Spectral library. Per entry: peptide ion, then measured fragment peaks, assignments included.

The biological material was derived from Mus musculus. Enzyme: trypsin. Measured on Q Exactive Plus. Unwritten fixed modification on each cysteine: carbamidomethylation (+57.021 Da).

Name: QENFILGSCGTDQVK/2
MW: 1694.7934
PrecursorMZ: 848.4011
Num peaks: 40
120.081 21 immonium F
129.102 16 y(1)-H2O
130.086 12 y(1)-NH3
147.112 13 y(1)
195.076 8
212.102 9
230.113 10 a(2)
234.123 8
240.098 13 b(2)-H2O
241.082 16 b(2)-NH3
243.108 10
258.108 27 b(2)
355.124 63 b(3)-NH3
372.150 21 b(3)
374.239 15 y(3)
375.201 10 int. NFI
388.217 10
473.215 10
474.198 43
489.269 9 y(4)
491.225 9 a(4)
501.210 19 b(4)-H2O
502.192 50 b(4)-NH3
519.219 26 b(4)
587.283 9
614.294 13 b(5)-H2O
615.280 16 b(5)-NH3
632.302 12 b(5)
647.333 12 y(6)
807.366 10 y(7)
809.363 8
839.401 9 precursor-H2O(2+)
894.400 21 y(8)
933.412 8 y(9)-H2O
951.418 100 y(9)
1046.492 10 y(10)-H2O
1064.503 98 y(10)
1177.593 33 y(11)
1324.665 14 y(12)
1438.685 15 y(13)
Reliability: 99%

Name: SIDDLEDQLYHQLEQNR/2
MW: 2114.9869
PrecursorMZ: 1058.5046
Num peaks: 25
173.129 42 a(2)
175.119 16 y(1)
201.123 15 b(2)
316.149 12 b(3)
344.146 11 int. IDD
413.168 16 b(4)-H2O
417.221 20 y(3)
431.177 40 b(4)
544.260 12 b(5)
545.287 14
546.264 35 y(4)
556.237 15
659.346 47 y(5)
660.337 10
670.321 11
787.407 66 y(6)
924.462 100 y(7)
1087.532 78 y(8)
1200.613 44 y(9)
1328.668 20 y(10)
1329.633 13
1443.697 37 y(11)
1457.687 16
1572.751 19 y(12)
1573.730 14
Reliability: 99%

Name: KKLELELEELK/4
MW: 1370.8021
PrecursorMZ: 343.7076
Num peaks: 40
97.065 10
102.055 80 immonium E
115.076 11
120.081 56
128.107 31
129.102 69 b(2)(2+)
130.050 18
130.086 56 y(1)-NH3
147.113 86 y(1)
163.075 10
169.086 9
175.119 18
185.128 48
197.128 27
203.121 100
213.123 9
215.139 28
231.116 69
242.185 10 y(2)-H2O
243.134 22
260.197 45 y(2)
284.196 10
286.672 16
292.711 9
361.243 9
371.229 51 b(6)(2+)
389.241 19 y(3)
392.742 23
401.287 36
441.269 22
474.330 25
481.312 11 b(4)-H2O
482.255 20
499.324 11 b(4)
500.270 39 y(4)-H2O
514.372 16
610.355 15
612.412 13 b(5)
628.363 9
741.449 20 b(6)
Reliability: 99%

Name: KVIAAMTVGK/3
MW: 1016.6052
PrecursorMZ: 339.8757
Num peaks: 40
72.081 48 immonium V
74.061 17 y(1)(2+)
84.045 12
84.081 100 immonium K-NH3
86.097 76 immonium L/I
101.071 5
102.055 6
104.053 56 immonium M
110.071 19
115.075 7
120.081 39
128.107 8
129.102 53 y(1)-H2O
130.086 15 y(1)-NH3
136.076 26
144.081 7
147.113 25 y(1)
155.118 12
157.097 7 int. VG
173.128 16 int. TV-CO
175.119 25
183.149 8
185.165 8
186.123 10 y(2)-H2O
201.123 8 int. TV
204.134 55 y(2)
244.165 9
271.212 5
272.173 6
277.148 9
303.202 17 y(3)
322.165 6
322.200 5
404.250 28 y(4)
412.291 14 b(4)
437.214 7
455.331 7 a(5)
483.328 23 b(5)
517.280 6 y(5)-H2O
535.289 5 y(5)
Reliability: 99%